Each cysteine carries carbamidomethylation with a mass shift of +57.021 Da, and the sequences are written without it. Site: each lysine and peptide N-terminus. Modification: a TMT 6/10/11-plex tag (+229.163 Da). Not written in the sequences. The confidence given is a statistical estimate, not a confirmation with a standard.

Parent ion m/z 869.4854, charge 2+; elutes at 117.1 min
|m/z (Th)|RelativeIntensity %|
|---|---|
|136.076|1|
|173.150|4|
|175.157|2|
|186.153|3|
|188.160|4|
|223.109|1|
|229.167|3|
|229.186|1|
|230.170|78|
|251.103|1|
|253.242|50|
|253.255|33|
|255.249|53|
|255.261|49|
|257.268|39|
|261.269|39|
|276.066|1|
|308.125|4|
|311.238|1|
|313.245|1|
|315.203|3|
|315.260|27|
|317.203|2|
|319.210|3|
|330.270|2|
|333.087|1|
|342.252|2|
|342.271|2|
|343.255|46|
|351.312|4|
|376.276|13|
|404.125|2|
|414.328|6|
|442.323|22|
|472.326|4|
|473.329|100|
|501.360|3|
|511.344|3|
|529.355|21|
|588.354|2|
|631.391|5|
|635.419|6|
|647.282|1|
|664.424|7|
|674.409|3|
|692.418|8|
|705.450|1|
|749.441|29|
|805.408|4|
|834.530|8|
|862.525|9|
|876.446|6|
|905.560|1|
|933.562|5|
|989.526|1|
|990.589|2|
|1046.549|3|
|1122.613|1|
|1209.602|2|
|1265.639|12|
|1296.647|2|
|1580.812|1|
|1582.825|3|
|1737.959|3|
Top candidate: LVSYGIAGCDPK
Match confidence: 99%
Formula: C72[13C]8H130N16[15N]2O22S; Explained intensity: 57%; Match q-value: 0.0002; Measured neutral mass: 1736.956 Da; Order taken from the database: none
Assignments:
| m/z | ion |
|---|---|
| 136.076 | imm(Y) |
| 223.109 | internal SY-CO |
| 230.170 | intact tag |
| 251.103 | internal SY |
| 276.066 | internal CD |
| 308.125 | internal SYG |
| 315.260 | a1 |
| 333.087 | internal GCD |
| 343.255 | b1 |
| 376.276 | y1 |
| 404.125 | internal AGCD |
| 414.328 | a2 |
| 442.323 | b2 |
| 473.329 | y2 |
| 501.360 | a3 |
| 511.344 | b3-H2O |
| 529.355 | b3 |
| 588.354 | y3 |
| 664.424 | a4 |
| 674.409 | b4-H2O |
| 692.418 | b4 |
| 749.441 | b5 |
| 805.408 | y5 |
| 834.530 | a6 |
| 862.525 | b6 |
| 876.446 | y6 |
| 933.562 | b7 |
| 989.526 | y7 |
| 990.589 | b8 |
| 1046.549 | y8 |
| 1265.639 | b10 |
| 1296.647 | y10 |
| 1737.959 | prec |

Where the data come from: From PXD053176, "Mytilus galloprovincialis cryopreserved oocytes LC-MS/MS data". The sample material stems from Mytilus galloprovincialis. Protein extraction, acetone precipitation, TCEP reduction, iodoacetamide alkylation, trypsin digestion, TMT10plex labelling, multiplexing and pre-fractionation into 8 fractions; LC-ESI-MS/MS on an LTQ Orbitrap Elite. Conditions of this sample: material: oocytes; multiplexed conditions: seawater control, DMSO 1.5 M, ethylene glycol 1.5 M, each cryoprotectant with flash freezing or monitored slow freezing; fraction: 6. Digestion was done with trypsin. These spectra were measured on LTQ Orbitrap Elite.